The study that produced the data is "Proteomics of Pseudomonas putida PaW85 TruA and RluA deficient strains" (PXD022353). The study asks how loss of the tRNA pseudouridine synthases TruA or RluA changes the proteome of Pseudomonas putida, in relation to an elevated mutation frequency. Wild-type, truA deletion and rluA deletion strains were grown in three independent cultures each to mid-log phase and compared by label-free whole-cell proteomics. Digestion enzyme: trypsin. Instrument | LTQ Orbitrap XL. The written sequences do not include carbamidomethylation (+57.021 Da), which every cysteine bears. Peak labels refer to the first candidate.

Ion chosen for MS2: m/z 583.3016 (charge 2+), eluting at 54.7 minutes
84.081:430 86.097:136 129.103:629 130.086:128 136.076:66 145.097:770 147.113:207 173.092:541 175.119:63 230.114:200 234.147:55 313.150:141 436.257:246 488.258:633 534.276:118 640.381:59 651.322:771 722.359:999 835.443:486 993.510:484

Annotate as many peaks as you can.
175.119 → y(1) +R
488.258 → y(4) +GQQ
651.322 → y(5) +Y
722.359 → y(6) +A
835.443 → y(7) +L
993.510 → y(9) +GT
173.092 → b(2) +TA
230.114 → b(3) +G
313.150 → b(4)-H2O
145.097 → a(2)
86.097 → Imm-L/I
136.076 → Imm-Y

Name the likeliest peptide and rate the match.
TAGTLAYGQQR [99%]

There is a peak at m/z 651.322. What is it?
The ion y(5) accounts for m/z 651.322: the last 5 residues (YGQQR), charge 1+.

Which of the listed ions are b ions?
b2 and b3.

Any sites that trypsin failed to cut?
There are none.

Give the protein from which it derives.
Branched chain amino acid transporter-ATP binding subunit (livG, Q88NR7), residues 150 to 160.